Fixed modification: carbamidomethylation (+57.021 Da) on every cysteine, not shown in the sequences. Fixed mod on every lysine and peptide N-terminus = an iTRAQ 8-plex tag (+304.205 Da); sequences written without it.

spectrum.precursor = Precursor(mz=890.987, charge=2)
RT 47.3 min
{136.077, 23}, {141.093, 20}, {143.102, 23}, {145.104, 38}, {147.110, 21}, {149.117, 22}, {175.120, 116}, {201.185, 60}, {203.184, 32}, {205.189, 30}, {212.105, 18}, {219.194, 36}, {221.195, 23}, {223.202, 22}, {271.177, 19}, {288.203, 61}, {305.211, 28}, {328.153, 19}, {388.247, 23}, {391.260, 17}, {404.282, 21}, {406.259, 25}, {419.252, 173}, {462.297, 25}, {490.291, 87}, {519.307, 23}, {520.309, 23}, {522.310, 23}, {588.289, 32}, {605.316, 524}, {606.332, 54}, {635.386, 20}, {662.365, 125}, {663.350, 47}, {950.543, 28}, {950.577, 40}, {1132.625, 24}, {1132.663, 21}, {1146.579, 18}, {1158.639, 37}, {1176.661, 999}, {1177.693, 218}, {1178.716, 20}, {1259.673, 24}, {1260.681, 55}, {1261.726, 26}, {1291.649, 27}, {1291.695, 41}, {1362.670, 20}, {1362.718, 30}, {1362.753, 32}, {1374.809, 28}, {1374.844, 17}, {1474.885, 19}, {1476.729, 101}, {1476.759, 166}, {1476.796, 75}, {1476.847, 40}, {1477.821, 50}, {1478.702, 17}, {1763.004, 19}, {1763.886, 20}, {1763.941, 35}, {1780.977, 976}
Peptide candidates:
1. NADPETTLLAYLR 99%
Mods: only the fixed ones
Elemental formula: C72[13C]7H129N20[15N]O25
Calculated mass: 1779.9674 Da
Bond coverage: 8 of 12
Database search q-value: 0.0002
Explained peaks: immonium Y at 136.077, y1 at 175.120, y2-NH3 at 271.177, y2 at 288.203, intact tag at 305.211, a1 at 391.260, b1 at 419.252, a2 at 462.297, b2 at 490.291, y4 at 522.310, b3-NH3 at 588.289, b3 at 605.316, y5 at 635.386, y8 at 950.577, b8 at 1146.579, y10-H2O at 1158.639, y10 at 1176.661, b9 at 1259.673, y11 at 1291.695, y12 at 1362.718, b11-NH3 at 1476.759, parent at 1780.977

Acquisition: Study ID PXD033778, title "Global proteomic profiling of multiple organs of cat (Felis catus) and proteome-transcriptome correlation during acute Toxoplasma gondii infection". This sample is of Felis catus origin. Digestion protease: trypsin. Instrument = TripleTOF 5600.